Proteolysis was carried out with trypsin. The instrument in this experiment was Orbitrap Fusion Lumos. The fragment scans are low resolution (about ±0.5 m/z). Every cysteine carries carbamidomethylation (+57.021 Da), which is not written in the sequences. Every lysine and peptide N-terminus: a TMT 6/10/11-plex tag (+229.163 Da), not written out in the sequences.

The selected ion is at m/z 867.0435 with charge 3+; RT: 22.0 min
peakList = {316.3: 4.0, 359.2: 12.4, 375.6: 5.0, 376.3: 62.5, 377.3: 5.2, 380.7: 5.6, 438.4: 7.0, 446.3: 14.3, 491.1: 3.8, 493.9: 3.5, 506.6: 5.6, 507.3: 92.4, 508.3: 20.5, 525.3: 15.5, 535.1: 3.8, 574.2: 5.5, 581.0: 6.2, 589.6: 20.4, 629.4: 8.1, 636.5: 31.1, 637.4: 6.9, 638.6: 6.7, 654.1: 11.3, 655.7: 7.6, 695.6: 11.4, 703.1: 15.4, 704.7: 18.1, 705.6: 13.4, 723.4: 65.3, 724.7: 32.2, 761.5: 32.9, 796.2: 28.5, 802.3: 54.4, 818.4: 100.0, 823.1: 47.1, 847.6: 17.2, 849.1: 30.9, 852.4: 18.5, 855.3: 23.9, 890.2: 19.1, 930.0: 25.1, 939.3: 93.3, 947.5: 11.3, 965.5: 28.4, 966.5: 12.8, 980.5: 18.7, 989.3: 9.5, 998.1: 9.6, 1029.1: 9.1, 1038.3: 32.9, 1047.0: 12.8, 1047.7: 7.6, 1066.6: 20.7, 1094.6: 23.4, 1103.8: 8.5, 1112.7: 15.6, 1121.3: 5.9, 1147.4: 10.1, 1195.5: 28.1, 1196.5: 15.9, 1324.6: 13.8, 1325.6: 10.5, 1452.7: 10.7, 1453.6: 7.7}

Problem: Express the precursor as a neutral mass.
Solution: Using (m/z − 1.00728) × 3, the mass is 2598.109 Da.

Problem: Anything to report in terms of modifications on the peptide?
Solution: Yes. Modification list: phosphorylation on S12.

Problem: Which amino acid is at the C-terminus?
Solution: The residue is lysine (K).

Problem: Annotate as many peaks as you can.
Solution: 359.2 (b1) | 376.3 (y1) | 377.3 (y1 13C) | 446.3 (b2) | 507.3 (y2) | 508.3 (y2 13C) | 525.3 (b3-H2O or y7-H3PO4++) | 574.2 (y7++) | 636.5 (y3) | 637.4 (y3 13C) | 654.1 (y9-H3PO4++ or b10-H2O++) | 703.1 (y9++) | 723.4 (y4) | 761.5 (b12-H3PO4++) | 802.3 (b6) | 852.4 (y5) | 890.2 (b14-H3PO4++) | 930.0 (b14-H2O++) | 939.3 (b14++) | 947.5 (b7-H2O) | 965.5 (b7) | 966.5 (b7 13C) | 980.5 (y6) | 998.1 (b16-H3PO4++) | 1029.1 (y15++) | 1038.3 (b16-H2O++) | 1047.0 (b16++) | 1066.6 (b8) | 1112.7 (b17++) | 1147.4 (y7) | 1195.5 (b9) | 1196.5 (b9 13C) | 1324.6 (b10) | 1325.6 (b10 13C) | 1452.7 (b11) | 1453.6 (b11 13C)

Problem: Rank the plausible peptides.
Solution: ESPDGSYTEEQS(ph)QESEMK (99%)

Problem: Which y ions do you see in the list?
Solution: y1, y2, y3, y4, y5, y6, y7, y9 and y15.